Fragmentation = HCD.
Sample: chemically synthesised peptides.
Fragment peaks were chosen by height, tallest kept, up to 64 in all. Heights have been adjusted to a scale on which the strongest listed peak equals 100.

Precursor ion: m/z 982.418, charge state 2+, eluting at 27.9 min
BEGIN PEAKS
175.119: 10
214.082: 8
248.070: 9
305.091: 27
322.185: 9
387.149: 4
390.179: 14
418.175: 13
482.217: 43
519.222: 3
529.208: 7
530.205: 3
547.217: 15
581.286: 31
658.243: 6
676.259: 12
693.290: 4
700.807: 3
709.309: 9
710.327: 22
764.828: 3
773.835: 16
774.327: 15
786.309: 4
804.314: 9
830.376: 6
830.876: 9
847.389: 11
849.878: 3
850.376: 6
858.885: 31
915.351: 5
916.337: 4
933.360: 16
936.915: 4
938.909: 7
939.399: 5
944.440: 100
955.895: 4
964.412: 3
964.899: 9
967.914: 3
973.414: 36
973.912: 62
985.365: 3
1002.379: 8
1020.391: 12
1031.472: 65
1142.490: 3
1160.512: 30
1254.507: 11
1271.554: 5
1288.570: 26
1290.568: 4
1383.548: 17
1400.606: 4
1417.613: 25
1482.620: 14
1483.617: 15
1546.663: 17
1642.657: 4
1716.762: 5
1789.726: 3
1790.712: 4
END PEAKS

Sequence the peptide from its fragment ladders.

The precursor at m/z 982.418, charge 2+, has a neutral mass of 1962.821 Da.

y series, read from the C-terminus, starting from water plus a proton (19.018):
y1 175.119: +156.101 = R
y2 322.185: +147.066 = F
y3 482.217: +160.032 = C(+57.02)
y4 581.286: +99.069 = V
y5 710.327: +129.041 = E
y6 847.389: +137.062 = H
y7 944.440: +97.051 = P
y8 1031.472: +87.032 = S
y9 1160.512: +129.040 = E
y10 1288.570: +128.058 = Q
y11 1417.613: +129.043 = E
y12 1546.663: +129.050 = E
y14 1716.762: +170.099 = perhaps A + V, or G + L/I (order unknown)
The gap from the last y ion to the whole peptide (MH+) is 247.07, which corresponds to perhaps C(+57.02) + S (order unknown)

Beginning at a proton (1.007), read the b ions from the N-terminus:
b2 248.070: +247.063 = perhaps C(+57.02) + S (order unknown)
b3 305.091: +57.021 = G
b4 418.175: +113.084 = L/I
b5 547.217: +129.042 = E
b6 676.259: +129.042 = E
b7 804.314: +128.055 = Q
b8 933.360: +129.046 = E
b9 1020.391: +87.031 = S
b11 1254.507: +234.116 = perhaps A + Y, or F + S, or H + P (order unknown)
b12 1383.548: +129.041 = E
b13 1482.620: +99.072 = V
b14 1642.657: +160.037 = C(+57.02)
b15 1789.726: +147.069 = F
Last b -> MH+ - H2O (whole peptide): 156.09 = R

Together the steps give [gap 247.063]GLEEQESPHEVC(+57.02)FR, with each open stretch written as its mass. L is written for L/I.

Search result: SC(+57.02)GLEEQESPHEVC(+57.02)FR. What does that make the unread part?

247.063: SC(+57.02), 247.063 by calculation
Whole peptide: calculated 1962.820 Da, measured 1962.821.

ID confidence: almost certain
Assignments:
ion	m/z
y1	175.12
y2	322.19
y3	482.22
y4	581.29
y5	710.33
y6	847.39
y7	944.44
y8	1031.47
y9	1160.51
y10	1288.57
y11	1417.61
y11^2+	709.31
y12	1546.66
y12^2+	773.84
y13^2+	830.38
y14	1716.76
y14^2+	858.89
y15^2+	938.91
b2	248.07
b3	305.09
b4	418.18
b5	547.22
b6	676.26
b7	804.31
b8	933.36
b9	1020.39
b11	1254.51
b12	1383.55
b13	1482.62
b14	1642.66
b15	1789.73
y10-17	1271.55
y12-18^2+	764.83
y14-18^2+	849.88
y14-17^2+	850.38
b5-18	529.21
b6-18	658.24
b7-18	786.31
b8-18	915.35
b8-17	916.34
b9-18	1002.38
a4	390.18
a5	519.22
prec-18^2+	973.41
prec-17^2+	973.91
internal EEQ	387.15
y13^2+ iso1	830.88
b13 iso1	1483.62